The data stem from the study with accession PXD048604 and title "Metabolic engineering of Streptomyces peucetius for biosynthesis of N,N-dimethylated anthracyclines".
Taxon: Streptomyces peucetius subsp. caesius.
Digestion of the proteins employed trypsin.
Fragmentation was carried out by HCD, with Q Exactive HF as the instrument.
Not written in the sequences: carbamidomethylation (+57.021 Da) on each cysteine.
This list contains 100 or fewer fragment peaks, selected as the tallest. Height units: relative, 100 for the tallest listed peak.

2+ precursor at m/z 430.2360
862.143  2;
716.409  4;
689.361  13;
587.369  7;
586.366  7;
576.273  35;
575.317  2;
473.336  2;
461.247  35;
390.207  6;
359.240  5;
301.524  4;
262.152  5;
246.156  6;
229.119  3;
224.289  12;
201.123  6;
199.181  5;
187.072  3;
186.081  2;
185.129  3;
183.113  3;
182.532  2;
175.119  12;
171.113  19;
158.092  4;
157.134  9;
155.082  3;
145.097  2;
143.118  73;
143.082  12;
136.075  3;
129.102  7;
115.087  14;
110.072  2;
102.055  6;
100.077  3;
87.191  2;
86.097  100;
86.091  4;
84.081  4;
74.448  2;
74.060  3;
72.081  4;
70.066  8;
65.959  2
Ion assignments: 175.119 -> y1 | 262.152 -> y2 | 390.207 -> y3 | 461.247 -> y4 | 576.273 -> y5 | 689.361 -> y6 | 171.113 -> b2 | 158.092 -> y1-NH3 | 143.118 -> a2 | 187.072 -> internal DA | 201.123 -> internal LD-CO | 229.119 -> internal LD | 86.097 -> imm L/I
Top candidate: GLLDAQSR - very high
Elemental formula: C35H62N12O13 | Monoisotopic mass: 858.4559 Da | Error: +1.8 ppm | Share of listed intensity explained: 66% | Order taken from the database: G1-L2